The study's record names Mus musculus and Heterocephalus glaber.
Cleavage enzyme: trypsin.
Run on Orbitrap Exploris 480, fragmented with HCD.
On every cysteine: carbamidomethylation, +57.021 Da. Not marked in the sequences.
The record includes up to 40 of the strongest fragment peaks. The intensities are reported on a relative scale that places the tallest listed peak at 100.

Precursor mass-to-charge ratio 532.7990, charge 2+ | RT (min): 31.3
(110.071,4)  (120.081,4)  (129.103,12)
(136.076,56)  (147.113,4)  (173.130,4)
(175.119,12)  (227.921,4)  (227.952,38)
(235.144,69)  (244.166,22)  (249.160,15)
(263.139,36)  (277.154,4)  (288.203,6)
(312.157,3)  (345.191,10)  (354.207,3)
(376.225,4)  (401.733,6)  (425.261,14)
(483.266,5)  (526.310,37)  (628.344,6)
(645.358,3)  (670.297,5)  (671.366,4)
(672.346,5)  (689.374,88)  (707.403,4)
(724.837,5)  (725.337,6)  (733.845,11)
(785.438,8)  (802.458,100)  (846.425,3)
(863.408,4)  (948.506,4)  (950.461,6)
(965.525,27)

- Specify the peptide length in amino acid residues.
  Residue count: 8.

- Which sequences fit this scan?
  VYLYTHLR (firm)

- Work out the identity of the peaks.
  Imm-H = 110.07 | Imm-Y = 136.08 | y1 = 175.12 | a2 = 235.14 | int. YL-CO = 249.16 | b2 = 263.14 | int. YL = 277.15 | y2 = 288.20 | y5 2+ = 345.19 | b3 = 376.23 | y6 2+ = 401.73 | y3 = 425.26 | y7 2+ = 483.27 | y4 = 526.31 | y5-H2O = 671.37 | y5-NH3 = 672.35 | y5 = 689.37 | y6-NH3 = 785.44 | y6 = 802.46 | y7-NH3 = 948.51 | y7 = 965.53

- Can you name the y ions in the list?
  y1, y2, y3, y4, y5, y6 and y7.